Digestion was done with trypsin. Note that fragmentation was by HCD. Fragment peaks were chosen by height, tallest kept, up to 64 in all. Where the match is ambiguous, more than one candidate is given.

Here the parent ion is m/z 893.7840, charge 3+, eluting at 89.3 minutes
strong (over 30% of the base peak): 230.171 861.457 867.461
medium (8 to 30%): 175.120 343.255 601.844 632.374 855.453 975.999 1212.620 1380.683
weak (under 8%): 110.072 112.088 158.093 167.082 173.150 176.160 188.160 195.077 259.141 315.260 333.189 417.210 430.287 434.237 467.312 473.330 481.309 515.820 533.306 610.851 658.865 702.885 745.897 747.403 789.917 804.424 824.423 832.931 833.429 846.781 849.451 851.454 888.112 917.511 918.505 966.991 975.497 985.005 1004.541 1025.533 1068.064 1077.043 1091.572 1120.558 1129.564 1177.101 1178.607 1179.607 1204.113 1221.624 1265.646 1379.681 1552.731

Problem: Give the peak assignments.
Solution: 112.088 is imm R-NH3; 158.093 is y1-NH3; 175.120 is y1; 230.171 is whole tag; 259.141 is y2-NH3; 315.260 is a1; 333.189 is y3; 343.255 is b1; 417.210 is y4-NH3; 430.287 is b2; 434.237 is y4; 481.309 is b5(2+); 515.820 is b6-H3PO4(2+); 533.306 is y5; 601.844 is b8-H3PO4(2+); 632.374 is y6; 658.865 is b9-H3PO4(2+); 745.897 is b11-H3PO4(2+); 747.403 is y7; 804.424 is y8; 832.931 is b13-H3PO4(2+); 833.429 is b13-H3PO4(2+) iso1; 888.112 is precursor-NH3(3+); 917.511 is y9; 975.497 is b16-H3PO4(2+); 1004.541 is y10; 1091.572 is y11; 1178.607 is y12; 1179.607 is y12 iso1; 1265.646 is y13; 1379.681 is y14; 1380.683 is y14 iso1

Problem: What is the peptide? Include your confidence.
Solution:
* (tmt)-LSSSK(tmt)S(ph)GDNSSSSLGDVVTGTR - fairly confident, 90%

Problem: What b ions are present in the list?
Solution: b1, b2 and b5.

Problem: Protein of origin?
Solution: Voltage-dependent L-type calcium channel subunit beta-1 (Cacnb1, Q8R3Z5), residues 181 to 202.